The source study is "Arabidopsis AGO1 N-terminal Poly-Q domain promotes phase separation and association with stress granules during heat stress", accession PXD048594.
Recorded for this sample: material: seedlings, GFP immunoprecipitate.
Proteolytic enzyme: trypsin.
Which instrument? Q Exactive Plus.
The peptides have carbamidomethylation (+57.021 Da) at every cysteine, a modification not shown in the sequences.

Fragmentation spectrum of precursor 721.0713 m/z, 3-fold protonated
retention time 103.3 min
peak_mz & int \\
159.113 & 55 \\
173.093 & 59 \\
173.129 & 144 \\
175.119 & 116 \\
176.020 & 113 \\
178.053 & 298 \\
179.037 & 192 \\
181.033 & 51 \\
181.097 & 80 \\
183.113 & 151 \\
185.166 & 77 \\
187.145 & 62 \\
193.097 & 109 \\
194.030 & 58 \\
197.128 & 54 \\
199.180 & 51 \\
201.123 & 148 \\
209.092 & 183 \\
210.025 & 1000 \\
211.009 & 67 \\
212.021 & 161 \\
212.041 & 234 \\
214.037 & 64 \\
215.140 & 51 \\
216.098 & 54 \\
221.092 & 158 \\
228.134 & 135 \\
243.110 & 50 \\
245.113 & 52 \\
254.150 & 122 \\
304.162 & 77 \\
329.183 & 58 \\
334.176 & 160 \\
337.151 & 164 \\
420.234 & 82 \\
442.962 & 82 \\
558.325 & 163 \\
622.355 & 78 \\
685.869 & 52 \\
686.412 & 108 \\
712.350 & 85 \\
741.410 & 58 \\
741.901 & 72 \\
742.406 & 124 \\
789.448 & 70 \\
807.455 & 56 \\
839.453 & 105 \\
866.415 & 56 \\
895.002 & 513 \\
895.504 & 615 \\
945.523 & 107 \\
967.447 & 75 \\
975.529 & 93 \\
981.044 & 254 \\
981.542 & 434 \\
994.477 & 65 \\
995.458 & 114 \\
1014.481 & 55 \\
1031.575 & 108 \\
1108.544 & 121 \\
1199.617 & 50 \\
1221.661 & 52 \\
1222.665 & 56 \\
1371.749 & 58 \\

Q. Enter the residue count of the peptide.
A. Peptide length = 20 residues.

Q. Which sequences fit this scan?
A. VTATPNSLRPITAPPLVEER (very high, 99%)

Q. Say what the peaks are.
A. a2 at 173.129 | y1 at 175.119 | b2-H2O at 183.113 | b2 at 201.123 | b3-H2O at 254.150 | y2 at 304.162 | y7^2 at 420.234 | y6 at 742.406 | y14^2 at 789.448 | y7 at 839.453 | y16^2 at 895.002 | y16^2 M+1 at 895.504 | y17^2 at 945.523 | y18^2 at 981.044 | y18^2 M+1 at 981.542 | y19^2 at 1031.575